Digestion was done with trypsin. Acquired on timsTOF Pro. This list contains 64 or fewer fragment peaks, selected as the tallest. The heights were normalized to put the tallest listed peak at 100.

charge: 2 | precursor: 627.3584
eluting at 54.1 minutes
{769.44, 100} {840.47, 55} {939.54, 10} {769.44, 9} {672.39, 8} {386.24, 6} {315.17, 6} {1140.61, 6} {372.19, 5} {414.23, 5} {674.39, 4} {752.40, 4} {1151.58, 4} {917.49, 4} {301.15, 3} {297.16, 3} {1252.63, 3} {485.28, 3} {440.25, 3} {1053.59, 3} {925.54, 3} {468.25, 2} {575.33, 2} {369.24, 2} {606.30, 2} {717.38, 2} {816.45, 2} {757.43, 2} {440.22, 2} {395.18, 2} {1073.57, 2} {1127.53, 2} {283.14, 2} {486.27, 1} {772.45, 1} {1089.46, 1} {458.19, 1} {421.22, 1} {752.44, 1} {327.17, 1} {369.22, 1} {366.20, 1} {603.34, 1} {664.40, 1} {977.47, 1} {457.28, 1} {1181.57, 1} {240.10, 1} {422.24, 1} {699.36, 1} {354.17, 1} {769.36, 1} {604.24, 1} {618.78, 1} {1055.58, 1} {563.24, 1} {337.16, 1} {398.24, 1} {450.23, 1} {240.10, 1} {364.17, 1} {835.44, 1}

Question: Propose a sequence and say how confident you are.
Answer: LSNVAPPC[Propionamide]ILR - high

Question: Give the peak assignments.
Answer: 575.33 y4; 672.39 y5; 769.44 y6; 840.47 y7; 939.54 y8; 1053.59 y9; 1140.61 y10; 315.17 b3; 414.23 b4; 752.40 y6-NH3; 297.16 b3-H2O; 468.25 b5-NH3; 301.15 int. SNV; 372.19 int. SNVA

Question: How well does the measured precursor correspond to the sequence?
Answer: The m/z should be 627.3554 in theory, so the error is +4.8 ppm.